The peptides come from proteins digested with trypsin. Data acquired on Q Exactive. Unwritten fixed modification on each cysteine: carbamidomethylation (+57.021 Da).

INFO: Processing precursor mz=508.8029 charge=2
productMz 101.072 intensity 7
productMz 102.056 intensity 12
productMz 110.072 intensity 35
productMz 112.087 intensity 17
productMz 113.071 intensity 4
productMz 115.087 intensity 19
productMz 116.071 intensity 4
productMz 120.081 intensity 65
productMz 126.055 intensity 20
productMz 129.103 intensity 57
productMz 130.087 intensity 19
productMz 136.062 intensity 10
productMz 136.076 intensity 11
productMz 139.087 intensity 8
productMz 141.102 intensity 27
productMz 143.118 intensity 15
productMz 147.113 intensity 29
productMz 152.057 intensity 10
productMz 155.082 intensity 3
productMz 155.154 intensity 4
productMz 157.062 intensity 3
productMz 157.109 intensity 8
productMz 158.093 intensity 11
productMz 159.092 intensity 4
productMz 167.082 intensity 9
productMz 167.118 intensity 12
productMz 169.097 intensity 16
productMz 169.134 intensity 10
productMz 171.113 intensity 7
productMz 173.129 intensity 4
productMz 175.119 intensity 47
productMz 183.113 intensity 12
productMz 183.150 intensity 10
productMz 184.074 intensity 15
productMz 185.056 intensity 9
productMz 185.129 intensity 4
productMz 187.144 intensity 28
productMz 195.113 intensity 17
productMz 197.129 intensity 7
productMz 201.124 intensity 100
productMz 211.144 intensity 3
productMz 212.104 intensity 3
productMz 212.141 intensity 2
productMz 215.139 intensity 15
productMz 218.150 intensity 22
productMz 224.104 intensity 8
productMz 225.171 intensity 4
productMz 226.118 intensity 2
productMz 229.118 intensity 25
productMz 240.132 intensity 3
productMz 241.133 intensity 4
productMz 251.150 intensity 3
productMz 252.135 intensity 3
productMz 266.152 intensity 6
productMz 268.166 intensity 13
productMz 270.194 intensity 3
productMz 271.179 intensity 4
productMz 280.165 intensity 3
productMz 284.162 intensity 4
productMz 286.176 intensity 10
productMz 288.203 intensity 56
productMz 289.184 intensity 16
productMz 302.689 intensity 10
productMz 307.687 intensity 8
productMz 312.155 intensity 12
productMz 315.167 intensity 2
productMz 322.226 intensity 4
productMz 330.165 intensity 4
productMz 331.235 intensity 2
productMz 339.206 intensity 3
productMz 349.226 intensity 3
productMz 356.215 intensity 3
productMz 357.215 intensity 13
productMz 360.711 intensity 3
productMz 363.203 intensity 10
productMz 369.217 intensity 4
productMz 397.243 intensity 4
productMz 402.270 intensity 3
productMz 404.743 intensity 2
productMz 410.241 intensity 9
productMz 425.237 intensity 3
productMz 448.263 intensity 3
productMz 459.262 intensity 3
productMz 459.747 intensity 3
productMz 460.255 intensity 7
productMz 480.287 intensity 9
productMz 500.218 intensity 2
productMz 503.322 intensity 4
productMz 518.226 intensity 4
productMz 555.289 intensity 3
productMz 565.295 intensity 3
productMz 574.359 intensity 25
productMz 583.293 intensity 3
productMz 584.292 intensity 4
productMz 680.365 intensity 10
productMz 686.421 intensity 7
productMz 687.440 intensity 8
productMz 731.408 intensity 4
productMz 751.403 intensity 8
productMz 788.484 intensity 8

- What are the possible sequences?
  - DLTIATIAAK, probability 0.99

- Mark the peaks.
  147.113 -> y1+; 218.150 -> y2+; 289.184 -> y3+; 402.270 -> y4+; 503.322 -> y5+; 574.359 -> y6+; 687.440 -> y7+; 788.484 -> y8+; 229.118 -> b2+; 330.165 -> b3+; 129.103 -> y1-H2O+; 130.087 -> y1-NH3+; 312.155 -> b3-H2O+; 425.237 -> b4-H2O+; 201.124 -> a2+; 268.166 -> int. TIA-H2O; 286.176 -> int. TIA; 357.215 -> int. ATIA

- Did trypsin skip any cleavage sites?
  Zero missed sites.

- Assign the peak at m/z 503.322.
  The signal at m/z 503.322 corresponds to y5+, namely the last 5 residues (TIAAK), charge 1+.

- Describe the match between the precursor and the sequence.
  The m/z calculates to 508.8030, so the error is -0.1 ppm.

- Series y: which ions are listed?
  y1, y2, y3, y4, y5, y6, y7 and y8.